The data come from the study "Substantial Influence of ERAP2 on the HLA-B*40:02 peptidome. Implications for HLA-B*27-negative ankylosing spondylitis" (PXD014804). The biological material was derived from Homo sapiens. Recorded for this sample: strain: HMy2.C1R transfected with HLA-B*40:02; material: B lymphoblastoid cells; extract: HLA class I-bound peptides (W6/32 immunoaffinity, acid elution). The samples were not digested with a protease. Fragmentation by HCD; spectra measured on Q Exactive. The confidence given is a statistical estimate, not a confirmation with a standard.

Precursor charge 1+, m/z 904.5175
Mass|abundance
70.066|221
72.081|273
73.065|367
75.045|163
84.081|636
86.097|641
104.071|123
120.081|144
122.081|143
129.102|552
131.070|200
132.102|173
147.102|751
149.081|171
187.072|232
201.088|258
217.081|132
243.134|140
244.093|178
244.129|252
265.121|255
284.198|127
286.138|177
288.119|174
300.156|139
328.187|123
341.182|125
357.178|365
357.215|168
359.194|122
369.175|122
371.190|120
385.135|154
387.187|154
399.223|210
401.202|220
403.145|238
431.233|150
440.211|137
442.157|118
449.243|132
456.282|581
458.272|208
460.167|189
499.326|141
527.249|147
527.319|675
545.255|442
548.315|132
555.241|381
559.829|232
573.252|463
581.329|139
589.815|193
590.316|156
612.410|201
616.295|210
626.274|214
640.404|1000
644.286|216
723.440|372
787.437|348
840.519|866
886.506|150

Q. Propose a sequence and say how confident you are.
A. KDIVALM(+15.99)V [0.99]

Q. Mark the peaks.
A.
72.081 imm. V
84.081 imm. K-NH3
86.097 imm. L/I
244.129 b2
265.121 y2
284.198 internal IVA
328.187 internal DIV
357.215 b3
399.223 internal DIVA
431.233 y4-H2O
449.243 y4
456.282 b4
499.326 a5
527.319 b5
548.315 y5
612.410 a6
640.404 b6
723.440 b7-CH4SO
787.437 b7
840.519 precursor-CH4SO
886.506 precursor-H2O

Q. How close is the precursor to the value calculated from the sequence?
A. Calc. m/z 904.5172, error +0.3 ppm.

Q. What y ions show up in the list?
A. y2, y4 and y5.